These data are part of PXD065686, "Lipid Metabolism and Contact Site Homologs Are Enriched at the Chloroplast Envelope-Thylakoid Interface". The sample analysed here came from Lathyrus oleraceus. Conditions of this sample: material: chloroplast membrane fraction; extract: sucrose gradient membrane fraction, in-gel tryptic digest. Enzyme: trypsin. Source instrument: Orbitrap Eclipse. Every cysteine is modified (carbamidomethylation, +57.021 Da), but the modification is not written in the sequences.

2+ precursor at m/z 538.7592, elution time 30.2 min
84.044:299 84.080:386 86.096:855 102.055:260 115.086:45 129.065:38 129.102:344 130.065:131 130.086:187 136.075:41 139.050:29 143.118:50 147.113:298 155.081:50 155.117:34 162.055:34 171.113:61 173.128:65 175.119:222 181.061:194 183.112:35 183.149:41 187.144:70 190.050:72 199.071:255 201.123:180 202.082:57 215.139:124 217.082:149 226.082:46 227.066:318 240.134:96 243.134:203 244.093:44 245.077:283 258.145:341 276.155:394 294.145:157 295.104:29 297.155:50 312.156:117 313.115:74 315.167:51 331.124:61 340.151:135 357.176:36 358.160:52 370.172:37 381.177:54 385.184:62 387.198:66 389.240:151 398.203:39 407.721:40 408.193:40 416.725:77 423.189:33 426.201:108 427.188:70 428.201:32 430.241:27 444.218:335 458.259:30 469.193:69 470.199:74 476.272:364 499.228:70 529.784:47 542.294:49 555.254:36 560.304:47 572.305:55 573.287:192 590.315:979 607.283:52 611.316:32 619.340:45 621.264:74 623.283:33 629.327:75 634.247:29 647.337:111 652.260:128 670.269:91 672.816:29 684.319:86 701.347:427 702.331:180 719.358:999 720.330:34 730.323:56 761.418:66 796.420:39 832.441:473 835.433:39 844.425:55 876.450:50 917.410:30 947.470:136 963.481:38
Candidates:
#1 EDLENSIEK: 0.99
Modified residues: none
Cleavages seen: 8 of 8
Protein match: Protein TIC 22-like, chloroplastic (KIW84_071927, A0A9D4VM10)
Location: 207-215
Stretches of unproven order: none
Interpreted peaks:
719.358	y6
590.315	y5
86.096	imm L/I
832.441	y7
701.347	y6-H2O
276.155	y2
84.080	imm K-NH3
476.272	y4
129.102	y1-H2O
258.145	y2-H2O
227.066	b2-H2O
84.044	imm E-H2O
147.113	y1
245.077	b2
102.055	a1
243.134	internal LE
573.287	y5-NH3
130.086	y1-NH3
702.331	y6-NH3
201.123	internal SI
389.240	y3
217.082	a2
947.470	y8
340.151	b3-H2O
215.139	internal LE-CO
670.269	b6-H2O
416.725	y7(2+)
313.115	internal ENS-H2O
469.193	b4-H2O
173.128	internal SI-CO
331.124	internal ENS
202.082	internal NS
572.305	y5-H2O
358.160	b3
315.167	internal NSI
297.155	internal NSI-H2O
226.082	internal EN-H2O
244.093	internal EN
407.721	y7-H2O(2+)
357.176	internal LEN
183.112	internal SI-H2O
458.259	y4-H2O